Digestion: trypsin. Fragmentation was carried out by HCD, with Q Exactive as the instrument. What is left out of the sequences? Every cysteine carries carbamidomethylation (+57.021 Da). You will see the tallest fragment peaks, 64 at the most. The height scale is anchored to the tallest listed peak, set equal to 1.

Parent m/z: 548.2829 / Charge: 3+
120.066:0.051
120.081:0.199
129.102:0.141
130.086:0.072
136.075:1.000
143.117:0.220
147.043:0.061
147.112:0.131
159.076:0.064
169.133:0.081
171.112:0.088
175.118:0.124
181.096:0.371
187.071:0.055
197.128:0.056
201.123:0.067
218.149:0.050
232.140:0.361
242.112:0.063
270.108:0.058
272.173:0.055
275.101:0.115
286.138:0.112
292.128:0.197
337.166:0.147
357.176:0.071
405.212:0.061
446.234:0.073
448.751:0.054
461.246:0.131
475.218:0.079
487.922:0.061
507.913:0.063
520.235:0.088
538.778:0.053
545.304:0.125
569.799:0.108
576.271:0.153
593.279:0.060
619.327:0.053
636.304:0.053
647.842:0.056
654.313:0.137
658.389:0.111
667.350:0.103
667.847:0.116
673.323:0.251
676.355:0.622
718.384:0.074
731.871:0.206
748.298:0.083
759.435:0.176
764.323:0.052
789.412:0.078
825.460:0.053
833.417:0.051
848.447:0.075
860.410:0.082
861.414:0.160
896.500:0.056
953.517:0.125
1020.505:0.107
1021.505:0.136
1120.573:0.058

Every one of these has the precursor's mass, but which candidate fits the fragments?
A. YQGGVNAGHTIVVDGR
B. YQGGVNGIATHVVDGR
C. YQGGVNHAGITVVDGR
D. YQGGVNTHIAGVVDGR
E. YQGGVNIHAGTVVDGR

A, namely YQGGVNAGHTIVVDGR. Count the b and y ions that match: 14 for A, 10 for B, 10 for C, 9 for D and 9 for E.

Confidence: 0.99
Fragment matches: immonium Y at 136.075, y1 at 175.118, y2 at 232.140, b2-NH3 at 275.101, b2 at 292.128, y4 at 446.234, y8 2+ at 448.751, y5 at 545.304, y11 2+ at 569.799, y12 2+ at 619.327, y13 2+ at 647.842, y6 at 658.389, y14-H2O 2+ at 667.350, y14-NH3 2+ at 667.847, y14 2+ at 676.355, y15-NH3 2+ at 731.871, y7 at 759.435, y8 at 896.500, y9 at 953.517, y11-H2O at 1120.573